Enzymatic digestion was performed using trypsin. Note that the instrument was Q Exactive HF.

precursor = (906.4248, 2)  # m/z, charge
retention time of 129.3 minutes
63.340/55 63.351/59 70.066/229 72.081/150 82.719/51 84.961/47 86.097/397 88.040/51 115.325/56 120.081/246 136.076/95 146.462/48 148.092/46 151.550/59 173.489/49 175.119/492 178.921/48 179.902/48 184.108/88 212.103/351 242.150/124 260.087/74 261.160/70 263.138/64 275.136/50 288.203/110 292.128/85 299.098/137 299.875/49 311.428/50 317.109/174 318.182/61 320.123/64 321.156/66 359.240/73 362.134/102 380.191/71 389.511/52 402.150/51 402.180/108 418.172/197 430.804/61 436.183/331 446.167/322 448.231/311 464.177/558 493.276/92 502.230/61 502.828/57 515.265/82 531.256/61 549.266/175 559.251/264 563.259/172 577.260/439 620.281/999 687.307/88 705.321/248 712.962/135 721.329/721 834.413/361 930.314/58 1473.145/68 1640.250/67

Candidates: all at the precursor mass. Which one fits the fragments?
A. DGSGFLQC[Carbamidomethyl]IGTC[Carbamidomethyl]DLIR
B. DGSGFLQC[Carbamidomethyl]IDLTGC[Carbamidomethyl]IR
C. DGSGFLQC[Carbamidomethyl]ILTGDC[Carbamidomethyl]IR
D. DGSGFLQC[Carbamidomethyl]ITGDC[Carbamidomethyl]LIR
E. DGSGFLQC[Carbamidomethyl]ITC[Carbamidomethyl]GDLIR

Option C, DGSGFLQC[Carbamidomethyl]ILTGDC[Carbamidomethyl]IR. Series b and y, matched ions: 8 for A, 9 for B, 12 for C, 8 for D and 8 for E.

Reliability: firm, 99%
Peak identities: 175.119 -> y(1); 288.203 -> y(2); 448.231 -> y(3); 563.259 -> y(4); 620.281 -> y(5); 721.329 -> y(6); 834.413 -> y(7); 260.087 -> b(3); 317.109 -> b(4); 464.177 -> b(5); 577.260 -> b(6); 705.321 -> b(7); 299.098 -> b(4)-18; 446.167 -> b(5)-18; 559.251 -> b(6)-18; 687.307 -> b(7)-18; 88.040 -> a(1); 436.183 -> a(5); 549.266 -> a(6); 242.150 -> internal LQ; 261.160 -> internal FL; 292.128 -> internal SGF; 318.182 -> internal GFL; 402.180 -> internal LQC[Carbamidomethyl]; 515.265 -> internal LQC[Carbamidomethyl]I; 86.097 -> imm(L/I); 120.081 -> imm(F)